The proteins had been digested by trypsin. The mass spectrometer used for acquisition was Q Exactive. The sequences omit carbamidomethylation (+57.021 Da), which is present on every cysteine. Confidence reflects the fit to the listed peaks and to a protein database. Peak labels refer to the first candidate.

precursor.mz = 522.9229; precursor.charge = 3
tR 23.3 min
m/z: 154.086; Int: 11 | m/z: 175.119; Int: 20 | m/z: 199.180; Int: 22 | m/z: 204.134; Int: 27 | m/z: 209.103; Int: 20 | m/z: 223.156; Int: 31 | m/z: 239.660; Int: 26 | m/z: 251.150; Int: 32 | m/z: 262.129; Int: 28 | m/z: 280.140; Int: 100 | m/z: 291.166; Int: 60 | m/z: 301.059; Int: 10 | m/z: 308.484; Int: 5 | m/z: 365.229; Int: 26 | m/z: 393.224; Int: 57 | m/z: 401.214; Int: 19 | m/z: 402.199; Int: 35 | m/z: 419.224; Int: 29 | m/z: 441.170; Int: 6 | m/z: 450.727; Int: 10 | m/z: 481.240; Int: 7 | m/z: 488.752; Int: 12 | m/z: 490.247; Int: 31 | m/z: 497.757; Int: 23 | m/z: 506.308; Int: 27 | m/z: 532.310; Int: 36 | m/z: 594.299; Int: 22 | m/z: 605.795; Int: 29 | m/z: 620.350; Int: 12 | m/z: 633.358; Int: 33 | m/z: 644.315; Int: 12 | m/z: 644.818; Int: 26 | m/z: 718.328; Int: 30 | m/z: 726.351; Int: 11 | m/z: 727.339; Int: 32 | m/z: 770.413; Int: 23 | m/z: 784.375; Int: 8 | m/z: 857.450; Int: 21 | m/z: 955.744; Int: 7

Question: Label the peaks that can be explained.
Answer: 204.134 is y2 +GK; 291.166 is y3 +S; 419.224 is y4 +Q; 532.310 is y5 +L; 633.358 is y6 +T; 770.413 is y7 +H; 857.450 is y8 +S; 497.757 is y9++ +H; 605.795 is y11++ +TD; 727.339 is y14++ +GGE; 401.214 is y4-H2O; 402.199 is y4-NH3; 488.752 is y9-H2O++; 718.328 is y14-H2O++; 441.170 is internal-TDHS

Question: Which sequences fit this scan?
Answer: LGGETDHSHTLQSGK
Confidence in the match: 0.99
Next best: none

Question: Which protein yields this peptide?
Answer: Fetuin B (fetub, A0A1S3KK24), residues 269 to 283.

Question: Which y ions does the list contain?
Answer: y2, y3, y4, y5, y6, y7, y8, y9, y11 and y14.

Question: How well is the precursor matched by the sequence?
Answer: The m/z calculates to 522.9217, so the error is +2.2 ppm.